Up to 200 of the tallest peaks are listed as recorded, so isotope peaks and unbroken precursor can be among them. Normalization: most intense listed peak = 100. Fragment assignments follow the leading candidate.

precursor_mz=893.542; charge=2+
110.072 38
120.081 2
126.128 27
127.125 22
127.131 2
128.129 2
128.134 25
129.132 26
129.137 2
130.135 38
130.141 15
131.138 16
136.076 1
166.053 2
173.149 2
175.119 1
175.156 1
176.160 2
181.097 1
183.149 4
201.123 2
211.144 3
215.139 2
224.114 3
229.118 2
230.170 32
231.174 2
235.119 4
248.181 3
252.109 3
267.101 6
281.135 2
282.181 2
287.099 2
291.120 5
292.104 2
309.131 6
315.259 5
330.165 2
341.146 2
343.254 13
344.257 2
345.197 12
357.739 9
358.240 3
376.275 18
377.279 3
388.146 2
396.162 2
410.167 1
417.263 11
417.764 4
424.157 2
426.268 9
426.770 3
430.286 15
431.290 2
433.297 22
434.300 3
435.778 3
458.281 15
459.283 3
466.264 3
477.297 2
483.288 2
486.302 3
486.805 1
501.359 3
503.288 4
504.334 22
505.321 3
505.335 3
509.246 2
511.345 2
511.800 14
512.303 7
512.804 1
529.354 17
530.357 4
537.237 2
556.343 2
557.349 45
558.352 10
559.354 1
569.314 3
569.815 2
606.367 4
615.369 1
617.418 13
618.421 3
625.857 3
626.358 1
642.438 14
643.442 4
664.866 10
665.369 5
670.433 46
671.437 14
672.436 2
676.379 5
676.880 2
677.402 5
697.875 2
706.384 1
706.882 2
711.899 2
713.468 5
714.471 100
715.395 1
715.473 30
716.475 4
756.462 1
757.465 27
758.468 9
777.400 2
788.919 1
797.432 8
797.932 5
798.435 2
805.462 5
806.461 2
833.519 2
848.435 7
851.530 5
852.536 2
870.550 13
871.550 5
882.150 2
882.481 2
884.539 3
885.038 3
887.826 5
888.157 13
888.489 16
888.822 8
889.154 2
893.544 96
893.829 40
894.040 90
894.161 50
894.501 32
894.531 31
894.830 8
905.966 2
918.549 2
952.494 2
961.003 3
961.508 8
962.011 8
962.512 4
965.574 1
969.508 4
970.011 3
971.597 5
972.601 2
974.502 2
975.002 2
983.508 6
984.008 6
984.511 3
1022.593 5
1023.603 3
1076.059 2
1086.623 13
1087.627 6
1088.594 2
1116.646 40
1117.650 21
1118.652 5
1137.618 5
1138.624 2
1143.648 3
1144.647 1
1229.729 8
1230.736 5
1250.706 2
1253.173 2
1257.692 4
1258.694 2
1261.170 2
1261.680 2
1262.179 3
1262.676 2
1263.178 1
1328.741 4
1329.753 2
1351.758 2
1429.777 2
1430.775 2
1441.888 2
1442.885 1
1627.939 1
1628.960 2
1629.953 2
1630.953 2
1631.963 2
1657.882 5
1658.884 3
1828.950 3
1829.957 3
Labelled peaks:
y1 +K(tmt) 376.275
y2 +E 505.321
y3 +T 606.367
y4 +A 677.402
y5 +Q 805.462
y6 +I 918.549
y8 +PT 1116.646
y9 +I 1229.729
y9++ 615.369
y11 +LV 1441.888
b1 +(tmt)-D 345.197
b2 +L 458.281
b3 +V 557.349
b4 +I 670.433
a2 430.286
a3 529.354
a4 642.438
precursor-H2O++ 884.539
precursor++ 893.544
tag ion 230.170
tag reporter 126.128
tag reporter 127.125
tag reporter 127.131
tag reporter 128.129
tag reporter 128.134
tag reporter 129.132
tag reporter 129.137
tag reporter 130.135
tag reporter 130.141
tag reporter 131.138
tag ion 13C 231.174
y1 13C 377.279
a2 13C 431.290
b2 13C 459.283
a3 13C 530.357
b3 13C 558.352
b3 13C2 559.354
a4 13C 643.442
b4 13C 671.437
b4 13C2 672.436
y5 13C 806.461
precursor-H2O++ 13C 885.038
precursor++ 13C 894.040
y8 13C 1117.650
y8 13C2 1118.652
y9 13C 1230.736
y11 13C 1442.885
Potential peptides:
1) (tmt)-DLVIPTIQATEK(tmt): 99%
Modified residues: a TMT 6/10/11-plex tag on the N-terminus and a TMT 6/10/11-plex tag on K12
Monoisotopic mass: 1785.0653 Da
Intensity explained: 44%
Bonds covered: 10 of 11
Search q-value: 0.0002
Organism: Oceanidesulfovibrio marinus

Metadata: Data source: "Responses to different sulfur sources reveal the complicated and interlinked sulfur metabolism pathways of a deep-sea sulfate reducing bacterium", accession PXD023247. This one is from Oceanidesulfovibrio marinus. Sample conditions: run type: fraction series; strain: CS1; material: cells. The proteins were cleaved with trypsin. Recorded with HCD fragmentation (instrument: Q Exactive Plus).